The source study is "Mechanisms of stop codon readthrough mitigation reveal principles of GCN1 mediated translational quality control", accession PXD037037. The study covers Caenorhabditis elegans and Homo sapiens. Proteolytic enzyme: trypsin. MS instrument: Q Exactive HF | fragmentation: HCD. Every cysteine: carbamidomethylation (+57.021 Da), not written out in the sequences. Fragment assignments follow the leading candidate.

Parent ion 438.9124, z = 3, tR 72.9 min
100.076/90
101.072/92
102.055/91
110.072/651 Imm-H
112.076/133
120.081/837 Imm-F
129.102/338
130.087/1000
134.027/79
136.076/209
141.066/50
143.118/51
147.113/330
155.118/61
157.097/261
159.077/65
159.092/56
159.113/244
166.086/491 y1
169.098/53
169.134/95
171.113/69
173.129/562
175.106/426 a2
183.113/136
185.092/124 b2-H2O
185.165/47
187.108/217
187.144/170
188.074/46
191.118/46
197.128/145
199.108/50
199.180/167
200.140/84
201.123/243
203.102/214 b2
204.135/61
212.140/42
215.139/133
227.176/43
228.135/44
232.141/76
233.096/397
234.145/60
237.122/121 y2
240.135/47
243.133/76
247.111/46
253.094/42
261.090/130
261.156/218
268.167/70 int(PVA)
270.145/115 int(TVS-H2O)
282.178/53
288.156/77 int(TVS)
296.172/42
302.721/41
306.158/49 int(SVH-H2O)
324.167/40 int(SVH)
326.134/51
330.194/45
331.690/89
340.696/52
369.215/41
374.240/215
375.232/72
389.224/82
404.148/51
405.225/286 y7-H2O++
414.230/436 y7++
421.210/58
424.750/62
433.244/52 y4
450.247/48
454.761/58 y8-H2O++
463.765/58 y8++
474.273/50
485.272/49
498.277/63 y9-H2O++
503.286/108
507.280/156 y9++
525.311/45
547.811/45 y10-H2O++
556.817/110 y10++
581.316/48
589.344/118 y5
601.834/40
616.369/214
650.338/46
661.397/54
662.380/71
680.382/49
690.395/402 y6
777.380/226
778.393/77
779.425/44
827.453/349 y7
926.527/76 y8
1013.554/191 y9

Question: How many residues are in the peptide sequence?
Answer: The peptide is 12 residues long.

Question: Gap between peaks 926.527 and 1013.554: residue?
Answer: Gap: 87.027 | Match: serine (S) | Residue mass: 87.032

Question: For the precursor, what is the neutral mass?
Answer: Take the m/z, subtract 1.00728, multiply what remains by 3, and you get 1313.715 Da.

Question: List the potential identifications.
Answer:
  TTVSVHTRPVAF, 99%

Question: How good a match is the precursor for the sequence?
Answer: From the calculated m/z, 438.9103, an error of +4.7 ppm follows.

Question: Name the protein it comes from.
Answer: Vitellogenin-3 (vit-3, Q9N4J2, Caenorhabditis elegans), residues 932 to 943 (not unique: other genes encoding it, 2).

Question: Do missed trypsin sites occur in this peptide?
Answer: There are none.